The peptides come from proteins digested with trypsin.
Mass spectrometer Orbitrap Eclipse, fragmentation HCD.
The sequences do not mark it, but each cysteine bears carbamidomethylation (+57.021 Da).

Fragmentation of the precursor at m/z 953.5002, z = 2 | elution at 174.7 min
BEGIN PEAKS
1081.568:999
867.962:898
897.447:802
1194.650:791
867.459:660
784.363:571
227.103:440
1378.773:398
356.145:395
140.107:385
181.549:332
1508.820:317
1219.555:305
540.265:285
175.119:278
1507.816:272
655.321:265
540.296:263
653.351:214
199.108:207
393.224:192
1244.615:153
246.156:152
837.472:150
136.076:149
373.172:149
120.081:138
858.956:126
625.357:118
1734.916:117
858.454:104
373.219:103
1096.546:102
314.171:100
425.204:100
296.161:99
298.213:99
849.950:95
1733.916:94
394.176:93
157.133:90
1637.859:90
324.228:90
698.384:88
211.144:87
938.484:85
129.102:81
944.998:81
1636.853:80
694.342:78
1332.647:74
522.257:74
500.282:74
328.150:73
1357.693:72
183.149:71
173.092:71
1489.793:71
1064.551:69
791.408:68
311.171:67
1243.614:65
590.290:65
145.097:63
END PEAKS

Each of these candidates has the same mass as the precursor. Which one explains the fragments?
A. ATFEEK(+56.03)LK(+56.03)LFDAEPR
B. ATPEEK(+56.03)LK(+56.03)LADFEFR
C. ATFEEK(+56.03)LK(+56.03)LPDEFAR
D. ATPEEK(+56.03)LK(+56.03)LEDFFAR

Option D, ATPEEK(+56.03)LK(+56.03)LEDFFAR. The b and y ion matches total 4 for A, 11 for B, 7 for C and 15 for D.

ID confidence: 90%
Peak assignments: 175.119 is y1 +R, 246.156 is y2 +A, 393.224 is y3 +F, 540.296 is y4 +F, 655.321 is y5 +D, 784.363 is y6 +E, 897.447 is y7 +L, 1081.568 is y8 +K(+56.03), 1194.650 is y9 +L, 1378.773 is y10 +K(+56.03), 1507.816 is y11 +E, 1636.853 is y12 +E, 1733.916 is y13 +P, 867.459 is y13²⁺, 173.092 is b2 +AT, 1064.551 is y8-NH3, 1489.793 is y11-H2O, 858.454 is y13-H2O²⁺, 694.342 is b6-H2O, 145.097 is a2, 199.108 is int(TP), 227.103 is int(PE), 296.161 is int(EK(+56.03)-H2O), 298.213 is int(K(+56.03)L), 314.171 is int(EK(+56.03)), 328.150 is int(TPE), 356.145 is int(PEE), 540.265 is int(PEEK(+56.03)), 653.351 is int(PEEK(+56.03)L), 837.472 is int(PEEK(+56.03)LK(+56.03)), 120.081 is immonium F, 858.956 is y13-H2O²⁺ 13C, 867.962 is y13²⁺ 13C, 1508.820 is y11 13C, 1637.859 is y12 13C, 1734.916 is y13 13C